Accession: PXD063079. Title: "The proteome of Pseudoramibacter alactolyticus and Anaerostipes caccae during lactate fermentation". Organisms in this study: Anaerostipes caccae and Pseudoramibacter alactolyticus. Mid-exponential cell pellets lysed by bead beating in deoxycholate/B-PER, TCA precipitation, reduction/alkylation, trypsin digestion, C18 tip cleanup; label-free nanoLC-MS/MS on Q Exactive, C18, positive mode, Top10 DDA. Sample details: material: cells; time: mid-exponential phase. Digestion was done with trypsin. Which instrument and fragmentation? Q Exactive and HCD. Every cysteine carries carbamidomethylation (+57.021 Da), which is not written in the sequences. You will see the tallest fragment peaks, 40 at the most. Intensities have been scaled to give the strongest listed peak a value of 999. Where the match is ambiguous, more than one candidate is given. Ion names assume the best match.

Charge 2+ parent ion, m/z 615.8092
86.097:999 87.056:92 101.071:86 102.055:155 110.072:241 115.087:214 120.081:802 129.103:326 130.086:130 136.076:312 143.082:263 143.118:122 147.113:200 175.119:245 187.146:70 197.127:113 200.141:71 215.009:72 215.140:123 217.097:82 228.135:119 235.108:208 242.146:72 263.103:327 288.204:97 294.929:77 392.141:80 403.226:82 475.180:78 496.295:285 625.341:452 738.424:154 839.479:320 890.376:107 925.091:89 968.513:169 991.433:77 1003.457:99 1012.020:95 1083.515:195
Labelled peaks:
m/z 86.097: imm(L/I)
m/z 102.055: imm(E)
m/z 110.072: imm(H)
m/z 120.081: imm(F)
m/z 175.119: y1
m/z 187.146: internal TI-CO
m/z 197.127: internal TI-H2O
m/z 215.140: internal TI
m/z 235.108: a2
m/z 263.103: b2
m/z 288.204: y2
m/z 392.141: b3
m/z 475.180: b4-H2O
m/z 496.295: y4
m/z 625.341: y5
m/z 738.424: y6
m/z 839.479: y7
m/z 968.513: y8
Peptide call: FDETIEAHLR, probability 99%
Error: -0.2 ppm; From protein: Large ribosomal subunit protein uL1 (rplA, B0MHB1); Neutral mass: 1229.604 Da